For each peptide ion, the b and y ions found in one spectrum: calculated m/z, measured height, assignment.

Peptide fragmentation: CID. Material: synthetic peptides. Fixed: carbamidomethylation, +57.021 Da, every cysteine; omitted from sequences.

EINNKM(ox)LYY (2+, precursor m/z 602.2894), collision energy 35
182.081 (int. 17) y1
243.134 (int. 4) b2
345.145 (int. 46) y2
357.177 (int. 2) b3
424.205 (int. 4) y6++
430.221 (int. 7) b7++
458.229 (int. 5) y3
471.220 (int. 4) b4
481.226 (int. 11) y7++
511.752 (int. 100) b8++
537.768 (int. 3) y8++
733.359 (int. 5) y5
746.350 (int. 5) b6
847.402 (int. 6) y6
859.434 (int. 40) b7
961.445 (int. 13) y7
1022.498 (int. 35) b8

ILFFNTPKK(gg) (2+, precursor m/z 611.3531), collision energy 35
227.175 (int. 27) b2
261.156 (int. 3) y1
351.201 (int. 3) y5++
374.244 (int. 19) b3
389.251 (int. 5) y2
424.735 (int. 5) y6++
481.279 (int. 5) b8++
486.303 (int. 50) y3
498.269 (int. 100) y7++
521.312 (int. 10) b4
554.811 (int. 34) y8++
587.351 (int. 27) y4
635.355 (int. 8) b5
701.394 (int. 51) y5
736.403 (int. 12) b6
833.456 (int. 2) b7
848.462 (int. 58) y6
961.551 (int. 2) b8
995.531 (int. 98) y7
1108.615 (int. 4) y8

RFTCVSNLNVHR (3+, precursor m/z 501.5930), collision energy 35
175.119 (int. 16) y1
263.148 (int. 6) y4++
283.131 (int. 6) b4++
304.177 (int. 3) b2
312.178 (int. 31) y2
319.690 (int. 16) y5++
332.665 (int. 12) b5++
376.181 (int. 22) b6++
376.712 (int. 22) y6++
405.224 (int. 6) b3
411.246 (int. 50) y3
420.228 (int. 34) y7++
433.203 (int. 6) b7++
469.762 (int. 6) y8++
489.745 (int. 69) b8++
525.289 (int. 100) y4
546.766 (int. 9) b9++
549.777 (int. 6) y9++
565.255 (int. 47) b4
596.301 (int. 16) b10++
638.373 (int. 34) y5
664.324 (int. 69) b5
673.835 (int. 9) y11++
751.356 (int. 19) b6
752.416 (int. 38) y6
839.448 (int. 22) y7
865.398 (int. 44) b7
978.483 (int. 6) b8
1092.526 (int. 3) b9
1191.594 (int. 3) b10

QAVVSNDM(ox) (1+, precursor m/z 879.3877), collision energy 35
281.080 (int. 12) y2
299.171 (int. 7) b3
395.123 (int. 11) y3
398.240 (int. 9) b4
482.155 (int. 100) y4
485.272 (int. 2) b5
581.224 (int. 78) y5
599.315 (int. 8) b6
680.292 (int. 37) y6
714.342 (int. 35) b7
751.329 (int. 2) y7

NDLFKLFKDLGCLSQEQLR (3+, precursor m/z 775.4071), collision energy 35
288.203 (int. 8) y2
343.161 (int. 1) b3
380.701 (int. 2) y6++
416.262 (int. 11) y3
437.243 (int. 2) y7++
490.230 (int. 1) b4
503.790 (int. 9) b8++
517.258 (int. 5) y8++
545.304 (int. 29) y4
561.303 (int. 4) b9++
602.311 (int. 13) y10++
617.845 (int. 24) b10++
618.325 (int. 16) b5
646.356 (int. 5) b11++
659.825 (int. 5) y11++
673.363 (int. 37) y5
723.872 (int. 4) y12++
726.371 (int. 16) b12++
731.409 (int. 13) b6
760.395 (int. 100) y6
782.913 (int. 6) b13++
797.406 (int. 3) y13++
826.429 (int. 13) b14++
853.948 (int. 14) y14++
873.479 (int. 38) y7
890.459 (int. 13) b15++
917.996 (int. 2) y15++
954.980 (int. 10) b16++
991.530 (int. 3) y16++
1006.572 (int. 20) b8
1019.009 (int. 9) b17++
1033.510 (int. 21) y8
1075.551 (int. 16) b18++
1090.531 (int. 38) y9
1105.586 (int. 3) y18++
1121.599 (int. 15) b9
1203.615 (int. 5) y10
1234.683 (int. 7) b10
1291.704 (int. 4) b11
1318.642 (int. 4) y11

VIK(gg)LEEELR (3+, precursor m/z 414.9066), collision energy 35
175.119 (int. 7) y1
213.160 (int. 19) b2
228.152 (int. 1) b3++
273.648 (int. 2) y4++
284.694 (int. 5) b4++
288.203 (int. 13) y2
338.169 (int. 2) y5++
349.216 (int. 13) b5++
394.711 (int. 7) y6++
455.298 (int. 4) b3
478.258 (int. 3) b7++
515.780 (int. 100) y7++
546.288 (int. 26) y4
568.382 (int. 5) b4
572.322 (int. 18) y8++
675.331 (int. 6) y5
697.424 (int. 3) b5

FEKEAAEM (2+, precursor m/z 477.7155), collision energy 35
150.058 (int. 25) y1
277.118 (int. 27) b2
279.101 (int. 11) y2
338.669 (int. 4) b6++
350.138 (int. 7) y3
403.190 (int. 35) b7++
405.213 (int. 3) b3
421.175 (int. 2) y4
534.256 (int. 5) b4
550.218 (int. 3) y5
605.293 (int. 14) b5
676.330 (int. 40) b6
678.313 (int. 66) y6
805.373 (int. 100) b7
807.355 (int. 6) y7

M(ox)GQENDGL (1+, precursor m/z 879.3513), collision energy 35
333.123 (int. 9) b3
418.193 (int. 3) y4
462.165 (int. 21) b4
547.236 (int. 13) y5
576.208 (int. 23) b5
675.294 (int. 12) y6
691.235 (int. 100) b6
732.316 (int. 4) y7
748.257 (int. 15) b7

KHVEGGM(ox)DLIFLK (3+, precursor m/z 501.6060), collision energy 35
147.113 (int. 6) y1
247.640 (int. 7) b4++
260.197 (int. 16) y2
260.678 (int. 7) y4++
266.161 (int. 13) b2
304.661 (int. 3) b6++
317.220 (int. 3) y5++
365.230 (int. 28) b3
374.734 (int. 4) y6++
378.179 (int. 31) b7++
407.265 (int. 65) y3
435.692 (int. 51) b8++
448.252 (int. 26) y7++
476.762 (int. 12) y8++
492.234 (int. 53) b9++
494.272 (int. 19) b4
520.349 (int. 100) y4
548.776 (int. 34) b10++
551.294 (int. 7) b5
569.794 (int. 15) y10++
608.315 (int. 19) b6
619.328 (int. 35) y11++
622.311 (int. 38) b11++
633.433 (int. 38) y5
678.853 (int. 32) b12++
687.858 (int. 13) y12++
748.460 (int. 71) y6
755.350 (int. 6) b7
870.377 (int. 12) b8
983.461 (int. 6) b9
1009.539 (int. 7) y9

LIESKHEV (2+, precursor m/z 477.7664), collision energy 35
227.175 (int. 30) b2
247.129 (int. 1) y2
354.706 (int. 3) b6++
356.218 (int. 25) b3
364.682 (int. 15) y6++
384.188 (int. 13) y3
419.227 (int. 46) b7++
421.224 (int. 27) y7++
443.250 (int. 4) b4
512.283 (int. 4) y4
571.345 (int. 2) b5
599.315 (int. 25) y5
708.404 (int. 3) b6
728.357 (int. 100) y6
837.446 (int. 2) b7
841.441 (int. 3) y7